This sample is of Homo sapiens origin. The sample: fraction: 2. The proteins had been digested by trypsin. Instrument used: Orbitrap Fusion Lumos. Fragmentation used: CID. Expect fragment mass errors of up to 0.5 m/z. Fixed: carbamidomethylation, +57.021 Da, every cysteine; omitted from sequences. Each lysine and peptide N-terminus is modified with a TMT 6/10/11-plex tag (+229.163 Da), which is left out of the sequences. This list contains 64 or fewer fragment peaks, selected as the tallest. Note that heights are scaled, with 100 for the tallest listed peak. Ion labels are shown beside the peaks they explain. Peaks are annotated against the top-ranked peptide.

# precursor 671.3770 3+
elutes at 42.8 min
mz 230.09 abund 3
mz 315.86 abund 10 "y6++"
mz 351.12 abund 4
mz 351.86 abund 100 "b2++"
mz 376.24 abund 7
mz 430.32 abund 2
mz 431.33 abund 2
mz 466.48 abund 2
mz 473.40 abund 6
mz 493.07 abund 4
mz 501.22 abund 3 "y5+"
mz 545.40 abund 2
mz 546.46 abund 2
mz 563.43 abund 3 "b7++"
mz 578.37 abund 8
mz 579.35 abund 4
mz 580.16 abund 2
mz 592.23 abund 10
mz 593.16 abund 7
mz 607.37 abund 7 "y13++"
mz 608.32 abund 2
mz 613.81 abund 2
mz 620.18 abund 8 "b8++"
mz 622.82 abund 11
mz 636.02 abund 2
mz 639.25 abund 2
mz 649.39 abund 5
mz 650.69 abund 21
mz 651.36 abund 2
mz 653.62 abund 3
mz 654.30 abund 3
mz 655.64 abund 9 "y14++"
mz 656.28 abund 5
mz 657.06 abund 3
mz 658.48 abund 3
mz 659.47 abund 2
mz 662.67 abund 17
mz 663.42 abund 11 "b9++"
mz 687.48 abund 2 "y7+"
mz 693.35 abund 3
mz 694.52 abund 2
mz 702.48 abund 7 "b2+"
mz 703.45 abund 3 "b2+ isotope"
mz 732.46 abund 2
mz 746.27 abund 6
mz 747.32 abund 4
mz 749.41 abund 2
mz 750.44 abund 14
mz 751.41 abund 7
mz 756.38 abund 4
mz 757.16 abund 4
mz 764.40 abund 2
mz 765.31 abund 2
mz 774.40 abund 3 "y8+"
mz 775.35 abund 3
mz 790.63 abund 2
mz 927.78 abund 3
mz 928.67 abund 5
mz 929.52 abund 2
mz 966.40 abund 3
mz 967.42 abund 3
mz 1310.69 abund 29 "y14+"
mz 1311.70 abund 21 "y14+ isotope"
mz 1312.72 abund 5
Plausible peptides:
1) KDPPSAALSGEGATPR (prob. 90%)
Formula: C81[13C]8H148N22[15N]2O28
Mass error: -0.6 ppm
Share of listed intensity explained: 49%
Cleavages seen: 7 of 15
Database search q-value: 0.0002
Taxon: Homo sapiens
Measured neutral mass: 2011.109 Da
Residues the ladder does not order: K1-D2, P4-A7, G12-R16